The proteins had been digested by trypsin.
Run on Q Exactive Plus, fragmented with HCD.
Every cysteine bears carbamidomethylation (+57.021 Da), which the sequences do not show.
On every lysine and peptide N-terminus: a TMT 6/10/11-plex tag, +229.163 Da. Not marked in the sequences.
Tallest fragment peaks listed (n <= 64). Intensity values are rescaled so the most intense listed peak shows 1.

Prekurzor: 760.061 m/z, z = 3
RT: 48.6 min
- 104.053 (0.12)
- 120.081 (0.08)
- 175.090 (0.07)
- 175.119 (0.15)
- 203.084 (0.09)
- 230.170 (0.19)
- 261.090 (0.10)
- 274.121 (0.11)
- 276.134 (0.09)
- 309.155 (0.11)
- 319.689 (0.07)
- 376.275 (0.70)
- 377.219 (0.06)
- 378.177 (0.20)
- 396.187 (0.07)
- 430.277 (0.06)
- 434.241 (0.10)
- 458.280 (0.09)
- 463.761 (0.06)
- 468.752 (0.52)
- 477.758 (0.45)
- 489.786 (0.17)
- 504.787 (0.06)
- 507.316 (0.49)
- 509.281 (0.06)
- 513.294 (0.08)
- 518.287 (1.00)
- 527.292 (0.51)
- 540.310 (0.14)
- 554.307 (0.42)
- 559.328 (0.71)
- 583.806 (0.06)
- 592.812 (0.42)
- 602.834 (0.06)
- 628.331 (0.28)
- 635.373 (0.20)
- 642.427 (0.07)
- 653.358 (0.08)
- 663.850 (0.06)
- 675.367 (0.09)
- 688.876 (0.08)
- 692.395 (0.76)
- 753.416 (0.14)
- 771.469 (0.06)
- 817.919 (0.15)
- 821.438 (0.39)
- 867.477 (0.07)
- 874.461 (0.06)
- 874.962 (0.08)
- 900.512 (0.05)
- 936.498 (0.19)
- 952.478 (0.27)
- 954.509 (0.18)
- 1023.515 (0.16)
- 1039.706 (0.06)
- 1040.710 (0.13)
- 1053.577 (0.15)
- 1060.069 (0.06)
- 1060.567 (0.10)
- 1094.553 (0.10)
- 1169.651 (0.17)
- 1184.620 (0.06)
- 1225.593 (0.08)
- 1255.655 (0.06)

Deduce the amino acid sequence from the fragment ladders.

Precursor (3+) at m/z 760.061: neutral mass 2277.161 Da.

Beginning at water plus a proton (19.018), read the y ions from the C-terminus:
y1 376.275: +357.257 = K(+229.16)
y2 507.316: +131.041 = M
y3 635.373: +128.057 = Q
y4 692.395: +57.022 = G
y5 821.438: +129.043 = E
y6 952.478: +131.040 = M
y7 1023.515: +71.037 = A
y8 1094.553: +71.038 = A
y9 1225.593: +131.040 = M
Between the last y ion and the whole peptide (MH+): 1052.58 = a gap (residues unknown)

Take a proton (1.007) as the start and read the b series from the N-terminus:
b2 458.280: +457.273 = maybe D + L/I, or E + V, or M + P, after taking off the terminal +229.16; order not shown
b3 559.328: +101.048 = T
b ion 867.477: +308.149 = a gap (residues unknown)
b ion 954.509: +87.032 = S
b ion 1053.577: +99.068 = V
b ion 1184.620: +131.043 = M
b ion 1255.655: +71.035 = A

These steps get as far as <gap 457.273>T<gap 308.149>SVMAAMEGQMK, leaving the gaps open.

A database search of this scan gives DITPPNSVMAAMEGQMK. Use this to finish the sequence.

Gap 457.273 -> (tmt)-DI (457.274)
Gap 308.149 -> PPN (308.148)
Peptide mass: 2277.157 Da (calculated).

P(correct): 0.99
What each peak is: 692.395 = y4; 559.328 = b3; 376.275 = y1; 507.316 = y2; 821.438 = y5; 952.478 = y6; 635.373 = y3; 936.498 = b7-H2O; 230.170 = whole tag; 954.509 = b7; 1023.515 = y7; 1053.577 = b8; 104.053 = imm. M; 309.155 = int. PPN; 274.121 = int. MAA; 261.090 = int. ME; 1094.553 = y8; 458.280 = b2; 203.084 = int. MA; 675.367 = y4-NH3; 1225.593 = y9; 396.187 = int. PPNS; 175.090 = int. MA-CO; 867.477 = b6; 1255.655 = b10; 1184.620 = b9